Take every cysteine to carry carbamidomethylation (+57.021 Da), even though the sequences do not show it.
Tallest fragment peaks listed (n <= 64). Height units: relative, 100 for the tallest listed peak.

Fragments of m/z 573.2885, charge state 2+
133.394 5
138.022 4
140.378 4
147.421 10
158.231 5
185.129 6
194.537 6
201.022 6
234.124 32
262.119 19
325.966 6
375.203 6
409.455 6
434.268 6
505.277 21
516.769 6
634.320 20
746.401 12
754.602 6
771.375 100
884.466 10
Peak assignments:
505.277  y4
634.320  y5
771.375  y6
884.466  y7
262.119  b2
375.203  b3
234.124  a2
Proposed peptides: {"NFIHETQTR": 0.99}
PTMs: none
Molecular formula: C49H76N16O16
Precursor mass error: -0.1 ppm
Share of listed intensity explained: 70%
Protein: Nucleolar MIF4G domain-containing protein 1 homolog (LOC113497782, A0A7E5VY79)
Residues: 548-556
Taxon: Trichoplusia ni
Residues the ladder does not order: N1-F2, T6-R9

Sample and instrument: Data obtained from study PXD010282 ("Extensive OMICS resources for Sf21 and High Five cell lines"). The study's record names Spodoptera frugiperda and Trichoplusia ni. Conditions of this sample: strain: High Five; material: cells; extract: tryptic peptides, high pH reversed-phase prefractionated; method: MaxQuant Andromeda peak list, HCD FTMS. Digestion was done with trypsin. Fragments with a clear isotope pattern were recalculated as singly charged ions.